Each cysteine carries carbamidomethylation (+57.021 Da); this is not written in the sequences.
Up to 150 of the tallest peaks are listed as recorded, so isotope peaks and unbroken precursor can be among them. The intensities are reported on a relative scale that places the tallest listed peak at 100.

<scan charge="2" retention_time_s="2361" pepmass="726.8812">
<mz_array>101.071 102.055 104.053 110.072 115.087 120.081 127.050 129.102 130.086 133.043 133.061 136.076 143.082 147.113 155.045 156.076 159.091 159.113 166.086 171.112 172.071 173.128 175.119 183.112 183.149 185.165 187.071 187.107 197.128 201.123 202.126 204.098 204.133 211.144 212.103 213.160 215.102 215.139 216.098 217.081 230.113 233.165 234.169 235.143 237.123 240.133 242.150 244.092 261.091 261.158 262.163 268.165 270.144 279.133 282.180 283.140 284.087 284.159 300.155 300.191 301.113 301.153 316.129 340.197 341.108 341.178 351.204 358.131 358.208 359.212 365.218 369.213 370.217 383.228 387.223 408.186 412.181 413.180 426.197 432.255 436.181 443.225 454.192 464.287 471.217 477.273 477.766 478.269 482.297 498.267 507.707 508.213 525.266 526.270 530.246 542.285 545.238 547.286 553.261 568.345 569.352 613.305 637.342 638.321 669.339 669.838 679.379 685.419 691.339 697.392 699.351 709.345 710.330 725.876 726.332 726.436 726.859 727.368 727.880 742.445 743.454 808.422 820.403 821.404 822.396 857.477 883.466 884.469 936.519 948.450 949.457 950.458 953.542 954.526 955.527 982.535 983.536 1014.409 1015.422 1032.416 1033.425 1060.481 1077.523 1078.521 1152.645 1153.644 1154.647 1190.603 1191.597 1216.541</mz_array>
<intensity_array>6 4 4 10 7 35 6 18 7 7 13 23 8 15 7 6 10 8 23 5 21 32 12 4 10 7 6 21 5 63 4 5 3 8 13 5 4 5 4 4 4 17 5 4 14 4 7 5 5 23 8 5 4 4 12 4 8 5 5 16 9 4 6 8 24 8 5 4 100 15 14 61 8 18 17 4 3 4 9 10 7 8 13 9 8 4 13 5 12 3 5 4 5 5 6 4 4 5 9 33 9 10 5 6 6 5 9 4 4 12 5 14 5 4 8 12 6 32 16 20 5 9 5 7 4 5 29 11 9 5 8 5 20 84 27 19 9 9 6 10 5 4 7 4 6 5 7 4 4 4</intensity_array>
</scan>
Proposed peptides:
1. GNEGLVWEPIPNK (99%)
Modified residues: none
Molecular formula: C66H101N17O20
Share of listed intensity explained: 29%
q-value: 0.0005
Neutral mass: 1451.748 Da
Peak assignments:
ion	m/z
y1 +K	147.113
y2 +N	261.158
y3 +P	358.208
y5 +PI	568.345
y6 +E	697.392
y7 +W	883.466
y8 +V	982.535
y10 +GL	1152.645
b2 +GN	172.071
b3 +E	301.113
b5 +GL	471.217
y1-H2O	129.102
y1-NH3	130.086
y3-H2O	340.197
y3-NH3	341.178
y6-H2O	679.379
b2-NH3	155.045
b3-NH3	284.087
b4-NH3	341.108
b5-NH3	454.192
b6-NH3	553.261
a5	443.225
int. EGL	300.155
int. WEP	413.180
imm(E)	102.055
imm(W)	159.091
y2 iso1	262.163
y3 iso1	359.212
y5 iso1	569.352
y7 iso1	884.469
y8 iso1	983.536
y10 iso1	1153.644
y10 iso2	1154.647
Likely co-fragmented peptide: TVVSIPNGPSALAVK [z=2] - b2 201.123, b3 300.191, b4 387.223, y7 685.419, y8 742.445, y10 953.542

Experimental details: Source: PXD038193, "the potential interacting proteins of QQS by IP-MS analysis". The sample comes from Arabidopsis thaliana. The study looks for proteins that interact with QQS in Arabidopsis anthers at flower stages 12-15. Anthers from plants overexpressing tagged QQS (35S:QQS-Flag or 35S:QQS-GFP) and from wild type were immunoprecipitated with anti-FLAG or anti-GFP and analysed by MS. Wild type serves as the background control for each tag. The sample: material: anthers; time: flower stage 12-15; genotype: QQS overexpression (35S:QQS-Flag); extract: anti-FLAG immunoprecipitation. Protein cleavage by trypsin. Note that the data were acquired on LTQ with HCD fragmentation.